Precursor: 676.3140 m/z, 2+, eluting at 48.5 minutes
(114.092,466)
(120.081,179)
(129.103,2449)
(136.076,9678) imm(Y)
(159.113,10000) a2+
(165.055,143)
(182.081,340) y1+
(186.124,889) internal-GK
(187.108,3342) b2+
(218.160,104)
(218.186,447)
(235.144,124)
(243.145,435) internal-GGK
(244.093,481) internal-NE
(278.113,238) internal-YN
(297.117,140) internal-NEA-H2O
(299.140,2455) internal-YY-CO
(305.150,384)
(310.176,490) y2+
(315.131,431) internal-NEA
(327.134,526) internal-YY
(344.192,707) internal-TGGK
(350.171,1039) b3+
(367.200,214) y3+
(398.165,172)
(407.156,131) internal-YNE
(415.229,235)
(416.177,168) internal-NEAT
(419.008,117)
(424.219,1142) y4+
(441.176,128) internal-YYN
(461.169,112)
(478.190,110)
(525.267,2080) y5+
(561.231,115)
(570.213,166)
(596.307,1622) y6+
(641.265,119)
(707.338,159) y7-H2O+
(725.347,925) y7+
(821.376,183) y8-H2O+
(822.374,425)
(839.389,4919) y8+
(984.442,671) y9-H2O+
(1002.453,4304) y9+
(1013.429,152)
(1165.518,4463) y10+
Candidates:
* SVYYNEATGGKY (0.99)
Modified residues: none
Theoretical neutral mass: 1350.6092 Da
Precursor mass error: +3.1 ppm
Explained intensity: 90%
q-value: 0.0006
Observed mass: 1350.613 Da
Residues whose order the peaks leave open: S1-V2

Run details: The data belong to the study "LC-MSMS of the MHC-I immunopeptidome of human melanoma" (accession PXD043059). Taxon: Homo sapiens. Sample details: extract: MHC class I immunoprecipitated peptides. No digest: the peptides were measured without adding a protease. Data were collected on orbitrap.